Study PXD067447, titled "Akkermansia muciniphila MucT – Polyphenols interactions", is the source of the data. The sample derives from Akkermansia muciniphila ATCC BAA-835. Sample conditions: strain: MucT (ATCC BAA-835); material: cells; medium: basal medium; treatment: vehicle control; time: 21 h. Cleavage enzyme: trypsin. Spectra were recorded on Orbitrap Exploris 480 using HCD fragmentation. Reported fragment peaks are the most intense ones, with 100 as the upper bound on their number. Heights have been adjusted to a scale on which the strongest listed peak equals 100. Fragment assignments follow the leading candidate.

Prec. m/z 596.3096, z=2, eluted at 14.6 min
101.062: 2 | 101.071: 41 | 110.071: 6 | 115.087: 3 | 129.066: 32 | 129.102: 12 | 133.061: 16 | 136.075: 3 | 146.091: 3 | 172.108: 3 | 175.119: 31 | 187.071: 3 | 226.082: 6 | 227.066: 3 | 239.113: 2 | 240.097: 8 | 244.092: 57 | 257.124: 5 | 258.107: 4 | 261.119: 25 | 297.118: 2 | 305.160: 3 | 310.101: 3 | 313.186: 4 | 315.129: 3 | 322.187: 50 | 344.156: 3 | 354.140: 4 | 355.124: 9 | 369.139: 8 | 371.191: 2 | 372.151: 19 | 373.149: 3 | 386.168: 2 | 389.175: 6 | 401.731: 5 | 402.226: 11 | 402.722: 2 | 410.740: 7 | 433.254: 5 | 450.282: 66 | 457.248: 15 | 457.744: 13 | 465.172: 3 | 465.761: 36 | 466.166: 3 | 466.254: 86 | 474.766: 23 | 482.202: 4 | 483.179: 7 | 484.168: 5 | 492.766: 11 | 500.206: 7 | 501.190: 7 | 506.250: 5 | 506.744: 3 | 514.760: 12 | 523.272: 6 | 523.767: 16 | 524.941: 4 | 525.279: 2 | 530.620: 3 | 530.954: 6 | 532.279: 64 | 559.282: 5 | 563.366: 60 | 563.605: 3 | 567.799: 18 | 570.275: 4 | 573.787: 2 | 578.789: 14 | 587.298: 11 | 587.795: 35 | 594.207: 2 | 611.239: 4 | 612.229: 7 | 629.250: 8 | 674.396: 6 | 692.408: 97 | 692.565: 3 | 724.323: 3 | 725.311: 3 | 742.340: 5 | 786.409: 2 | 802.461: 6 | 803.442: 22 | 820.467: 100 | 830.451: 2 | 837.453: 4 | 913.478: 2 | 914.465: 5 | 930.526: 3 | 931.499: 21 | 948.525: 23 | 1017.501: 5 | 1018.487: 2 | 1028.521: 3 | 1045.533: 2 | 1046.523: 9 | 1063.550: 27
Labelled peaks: 175.119 y1 | 322.187 y2 | 450.282 y3 | 563.366 y4 | 692.408 y5 | 820.467 y6 | 410.740 y6²⁺ | 948.525 y7 | 474.766 y7²⁺ | 1063.550 y8 | 532.279 y8²⁺ | 567.799 y9²⁺ | 129.066 b2 | 244.092 b3 | 372.151 b4 | 500.206 b5 | 629.250 b6 | 742.340 b7 | 1017.501 b9 | 305.160 y2-NH3 | 433.254 y3-NH3 | 674.396 y5-H2O | 802.461 y6-H2O | 803.442 y6-NH3 | 401.731 y6-H2O²⁺ | 402.226 y6-NH3²⁺ | 931.499 y7-NH3 | 465.761 y7-H2O²⁺ | 466.254 y7-NH3²⁺ | 1045.533 y8-H2O | 1046.523 y8-NH3 | 523.272 y8-H2O²⁺ | 523.767 y8-NH3²⁺ | 559.282 y9-NH3²⁺ | 226.082 b3-H2O | 354.140 b4-H2O | 355.124 b4-NH3 | 482.202 b5-H2O | 483.179 b5-NH3 | 611.239 b6-H2O | 612.229 b6-NH3 | 724.323 b7-H2O | 725.311 b7-NH3 | 101.071 a2 | 344.156 a4 | 587.298 prec-H2O²⁺ | 587.795 prec-NH3²⁺ | 187.071 int. AD | 240.097 int. QE-H2O | 257.124 int. QQ | 258.107 int. QE | 315.129 int. ADQ | 371.191 int. QEI | 386.168 int. QQE | 501.190 int. DQQE
Ranking:
- GADQQEIKFR	secure, 99%
Modified residues: none; Calculated monoisotopic mass: 1190.6044 Da; Precursor error: +0.2 ppm; Share of listed intensity explained: 82%; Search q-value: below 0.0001; Taxon: Akkermansia muciniphila; Precursor neutral mass: 1190.605 Da